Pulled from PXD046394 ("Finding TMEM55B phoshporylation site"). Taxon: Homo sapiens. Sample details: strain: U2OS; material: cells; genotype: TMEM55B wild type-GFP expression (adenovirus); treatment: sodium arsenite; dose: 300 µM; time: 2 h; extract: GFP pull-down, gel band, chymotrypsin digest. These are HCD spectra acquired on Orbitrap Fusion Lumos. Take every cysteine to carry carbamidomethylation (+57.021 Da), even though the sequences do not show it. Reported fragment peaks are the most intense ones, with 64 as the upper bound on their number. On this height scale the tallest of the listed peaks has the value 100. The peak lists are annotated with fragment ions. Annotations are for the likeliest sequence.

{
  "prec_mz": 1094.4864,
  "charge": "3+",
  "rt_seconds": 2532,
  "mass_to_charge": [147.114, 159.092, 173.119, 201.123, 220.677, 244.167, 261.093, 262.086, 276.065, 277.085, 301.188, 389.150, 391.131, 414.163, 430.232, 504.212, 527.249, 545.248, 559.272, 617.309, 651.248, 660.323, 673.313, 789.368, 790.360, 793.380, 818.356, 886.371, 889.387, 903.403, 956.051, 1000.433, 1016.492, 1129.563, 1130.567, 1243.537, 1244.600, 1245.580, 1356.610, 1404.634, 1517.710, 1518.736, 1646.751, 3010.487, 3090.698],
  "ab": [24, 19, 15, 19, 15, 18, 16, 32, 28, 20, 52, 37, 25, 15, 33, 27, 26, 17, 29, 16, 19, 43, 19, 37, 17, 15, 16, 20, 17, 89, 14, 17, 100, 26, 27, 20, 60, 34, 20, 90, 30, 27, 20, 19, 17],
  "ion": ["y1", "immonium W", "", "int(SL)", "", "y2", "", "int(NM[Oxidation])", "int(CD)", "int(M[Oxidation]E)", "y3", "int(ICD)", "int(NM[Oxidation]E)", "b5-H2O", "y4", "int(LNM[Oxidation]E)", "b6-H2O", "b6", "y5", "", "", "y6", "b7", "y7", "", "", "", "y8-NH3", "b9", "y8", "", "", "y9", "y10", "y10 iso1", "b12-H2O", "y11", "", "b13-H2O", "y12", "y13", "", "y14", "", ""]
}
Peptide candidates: {"ATDGSLQSEDWALNM[Oxidation]EICDIINETEEGPK": "99%"}
Modifications: oxidation on M15 | Chemical formula: C136H213N35O55S2 | Calculated monoisotopic mass: 3280.4388 Da | Error: -0.4 ppm | Share of listed intensity explained: 80% | Backbone bonds with an ion: 17 of 28 | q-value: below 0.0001 | Source protein: Target of Myb1 membrane trafficking protein (TOM1, O60784) | Species: Homo sapiens | Precursor neutral mass: 3280.437 Da